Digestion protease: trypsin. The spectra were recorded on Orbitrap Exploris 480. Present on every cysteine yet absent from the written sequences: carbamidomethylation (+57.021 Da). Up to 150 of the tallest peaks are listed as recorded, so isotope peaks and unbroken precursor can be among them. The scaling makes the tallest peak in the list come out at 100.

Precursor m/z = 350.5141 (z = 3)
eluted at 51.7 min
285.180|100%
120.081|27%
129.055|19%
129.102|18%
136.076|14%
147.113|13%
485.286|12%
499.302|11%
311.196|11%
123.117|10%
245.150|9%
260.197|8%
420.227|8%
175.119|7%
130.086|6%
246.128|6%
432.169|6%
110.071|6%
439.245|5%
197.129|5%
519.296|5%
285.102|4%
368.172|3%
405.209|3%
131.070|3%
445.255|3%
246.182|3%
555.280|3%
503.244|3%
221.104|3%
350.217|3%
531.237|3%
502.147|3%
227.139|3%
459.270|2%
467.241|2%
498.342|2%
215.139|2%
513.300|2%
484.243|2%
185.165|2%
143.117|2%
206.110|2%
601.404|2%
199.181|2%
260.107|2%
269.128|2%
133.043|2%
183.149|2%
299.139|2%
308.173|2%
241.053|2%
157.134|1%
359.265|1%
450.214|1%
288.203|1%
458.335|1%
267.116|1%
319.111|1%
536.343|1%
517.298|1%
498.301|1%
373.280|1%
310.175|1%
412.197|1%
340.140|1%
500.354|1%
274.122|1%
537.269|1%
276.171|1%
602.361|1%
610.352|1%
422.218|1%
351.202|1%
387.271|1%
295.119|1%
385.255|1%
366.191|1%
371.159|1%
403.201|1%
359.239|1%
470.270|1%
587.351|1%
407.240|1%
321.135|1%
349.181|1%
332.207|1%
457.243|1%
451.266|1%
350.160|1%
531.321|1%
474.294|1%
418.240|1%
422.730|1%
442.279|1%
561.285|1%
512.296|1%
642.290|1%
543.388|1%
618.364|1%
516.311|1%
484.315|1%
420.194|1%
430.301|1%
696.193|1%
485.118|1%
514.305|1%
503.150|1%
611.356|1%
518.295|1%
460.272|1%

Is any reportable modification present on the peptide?
The answer is yes: oxidation on M1.

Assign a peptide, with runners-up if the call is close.
1. M(ox)HFVVCLK (99%)

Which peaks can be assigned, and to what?
ion	m/z
imm(H)	110.071
imm(F)	120.081
y1-H2O	129.102
y1-NH3	130.086
imm(C(cam))	133.043
y1	147.113
b2-CH4SO	221.104
y2	260.197
b2	285.102
b3-CH4SO	368.172
y3-NH3	403.201
y3	420.227
b3	432.169
b4-CH4SO	467.241
a4	503.244
y4	519.296
b4	531.237
y5	618.364

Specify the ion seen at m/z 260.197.
Peak m/z 260.197 -> y2: the last 2 residues (LK), charge 1+.

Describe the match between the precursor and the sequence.
By calculation the m/z is 350.5139, which means an error of +0.6 ppm.

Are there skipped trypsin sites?
No missed cleavages.